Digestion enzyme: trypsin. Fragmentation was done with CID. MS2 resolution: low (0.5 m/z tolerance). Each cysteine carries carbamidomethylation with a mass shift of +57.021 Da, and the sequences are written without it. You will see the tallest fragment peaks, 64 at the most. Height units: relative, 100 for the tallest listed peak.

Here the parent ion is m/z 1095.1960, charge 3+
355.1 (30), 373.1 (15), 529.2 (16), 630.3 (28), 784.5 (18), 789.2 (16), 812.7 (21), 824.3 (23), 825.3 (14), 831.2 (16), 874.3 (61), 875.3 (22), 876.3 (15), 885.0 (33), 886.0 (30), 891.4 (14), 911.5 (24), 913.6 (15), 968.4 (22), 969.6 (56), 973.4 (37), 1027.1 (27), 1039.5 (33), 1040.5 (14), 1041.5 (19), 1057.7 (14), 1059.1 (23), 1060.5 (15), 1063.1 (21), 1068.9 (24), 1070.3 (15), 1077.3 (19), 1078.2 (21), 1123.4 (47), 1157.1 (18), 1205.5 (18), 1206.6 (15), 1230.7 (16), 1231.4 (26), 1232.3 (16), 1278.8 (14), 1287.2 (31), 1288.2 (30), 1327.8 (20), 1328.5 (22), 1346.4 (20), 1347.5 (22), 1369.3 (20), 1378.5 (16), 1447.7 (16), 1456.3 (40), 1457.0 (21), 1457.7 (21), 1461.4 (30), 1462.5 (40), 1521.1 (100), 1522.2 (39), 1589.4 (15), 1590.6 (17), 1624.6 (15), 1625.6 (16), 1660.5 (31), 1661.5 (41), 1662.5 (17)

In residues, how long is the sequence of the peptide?
The peptide is 31 residues long.

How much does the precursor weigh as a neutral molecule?
3282.566 Da. Working: subtract the proton mass 1.00728 from the m/z, then multiply by 3.

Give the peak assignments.
373.1 → y3
529.2 → y5
630.3 → y6
874.3 → y8
973.4 → y9
1231.4 → y11
1346.4 → y12
1461.4 → y13
1589.4 → y14
1660.5 → y15
831.2 → y15 2+
1123.4 → y21 2+
1230.7 → y23 2+
1287.2 → y24 2+
824.3 → b8
911.5 → b9
1039.5 → b10
812.7 → b16 2+
969.6 → b19 2+
1027.1 → b20 2+
1205.5 → b23 2+
1327.8 → b25 2+
1378.5 → b26 2+
1456.3 → b28 2+
1521.1 → b29 2+
355.1 → y3-H2O
1328.5 → y12-H2O
825.3 → b8 iso1
875.3 → y8 iso1
1040.5 → b10 iso1
1232.3 → y11 iso1

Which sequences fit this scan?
{"APDLSNIISKPETSAVAQDDEEVDETGVEPK": 0.99}